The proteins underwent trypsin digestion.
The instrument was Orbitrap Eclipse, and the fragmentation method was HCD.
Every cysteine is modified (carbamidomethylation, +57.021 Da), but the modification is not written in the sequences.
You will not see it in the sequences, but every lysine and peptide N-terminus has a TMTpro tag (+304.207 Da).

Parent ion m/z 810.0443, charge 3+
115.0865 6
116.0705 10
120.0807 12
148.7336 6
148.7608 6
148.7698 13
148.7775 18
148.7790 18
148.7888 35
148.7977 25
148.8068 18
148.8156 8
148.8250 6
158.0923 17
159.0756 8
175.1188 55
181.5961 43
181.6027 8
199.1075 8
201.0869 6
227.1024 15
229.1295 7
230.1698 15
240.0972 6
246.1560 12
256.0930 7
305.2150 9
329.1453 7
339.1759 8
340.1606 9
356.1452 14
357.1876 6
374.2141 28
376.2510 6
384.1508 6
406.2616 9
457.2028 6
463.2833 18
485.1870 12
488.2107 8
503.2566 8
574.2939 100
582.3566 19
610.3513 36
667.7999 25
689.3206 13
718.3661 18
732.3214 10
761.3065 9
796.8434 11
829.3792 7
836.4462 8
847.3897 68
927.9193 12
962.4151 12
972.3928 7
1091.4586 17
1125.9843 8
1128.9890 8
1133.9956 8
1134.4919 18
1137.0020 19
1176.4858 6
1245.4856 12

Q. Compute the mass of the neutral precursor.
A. 2427.111 Da, where the mass equals 3 times (m/z − 1.00728).

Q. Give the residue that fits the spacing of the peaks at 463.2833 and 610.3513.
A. The separation is 147.0680, consistent with phenylalanine (F) at residue mass 147.0684.

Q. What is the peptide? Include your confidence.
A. {"TGFPEEESREDGTDAEQAR": 0.99}

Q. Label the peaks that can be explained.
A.
* 175.12 = y1+
* 246.16 = y2+
* 374.21 = y3+
* 503.26 = y4+
* 574.29 = y5+
* 689.32 = y6+
* 847.39 = y8+
* 962.42 = y9+
* 1091.46 = y10+
* 667.80 = y12++
* 732.32 = y13++
* 796.84 = y14++
* 406.26 = b1+
* 463.28 = b2+
* 610.35 = b3+
* 836.45 = b5+
* 927.92 = b14++
* 158.09 = y1-NH3+
* 229.13 = y2-NH3+
* 357.19 = y3-NH3+
* 829.38 = y8-H2O+
* 582.36 = a3+
* 159.08 = internal GT
* 199.11 = internal PE-CO
* 201.09 = internal AE
* 227.10 = internal PE
* 329.15 = internal AEQ
* 356.15 = internal PEE
* 485.19 = internal PEEE
* 488.21 = internal SRED
* 120.08 = F immonium
* 305.22 = whole tag

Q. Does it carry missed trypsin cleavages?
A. Cleavage did not occur after R9; the total is 1.